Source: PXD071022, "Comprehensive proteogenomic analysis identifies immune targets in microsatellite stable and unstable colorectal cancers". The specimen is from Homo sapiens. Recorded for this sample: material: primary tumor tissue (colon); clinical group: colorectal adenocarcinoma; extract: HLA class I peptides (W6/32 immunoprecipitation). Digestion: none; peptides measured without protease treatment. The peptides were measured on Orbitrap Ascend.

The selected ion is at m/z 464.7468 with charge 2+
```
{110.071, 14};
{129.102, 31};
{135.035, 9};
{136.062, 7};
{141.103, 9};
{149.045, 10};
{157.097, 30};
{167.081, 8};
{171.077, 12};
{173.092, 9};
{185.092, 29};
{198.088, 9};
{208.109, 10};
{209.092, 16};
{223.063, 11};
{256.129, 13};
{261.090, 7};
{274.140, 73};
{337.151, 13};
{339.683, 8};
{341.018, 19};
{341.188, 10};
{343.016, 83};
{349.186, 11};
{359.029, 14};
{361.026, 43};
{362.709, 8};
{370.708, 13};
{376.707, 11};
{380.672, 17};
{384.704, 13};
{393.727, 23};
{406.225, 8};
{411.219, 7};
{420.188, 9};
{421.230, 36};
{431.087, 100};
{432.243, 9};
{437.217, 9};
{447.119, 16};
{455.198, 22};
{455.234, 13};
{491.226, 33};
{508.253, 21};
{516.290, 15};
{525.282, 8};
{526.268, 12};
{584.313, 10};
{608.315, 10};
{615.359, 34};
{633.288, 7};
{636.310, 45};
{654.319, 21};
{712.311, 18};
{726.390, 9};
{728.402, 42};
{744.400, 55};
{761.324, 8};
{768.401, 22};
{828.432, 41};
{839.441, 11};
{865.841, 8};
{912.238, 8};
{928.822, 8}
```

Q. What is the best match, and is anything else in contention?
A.
* SPEVRQAAA (0.99)

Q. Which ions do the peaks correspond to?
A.
157.097 a2
167.081 b2-H2O
185.092 b2
349.186 b6++
384.704 b7++
411.219 b8-H2O++
421.230 y8++
516.290 y5
615.359 y6
726.390 y7-H2O
744.400 y7
768.401 b7
839.441 b8

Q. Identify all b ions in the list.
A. b2, b6, b7 and b8.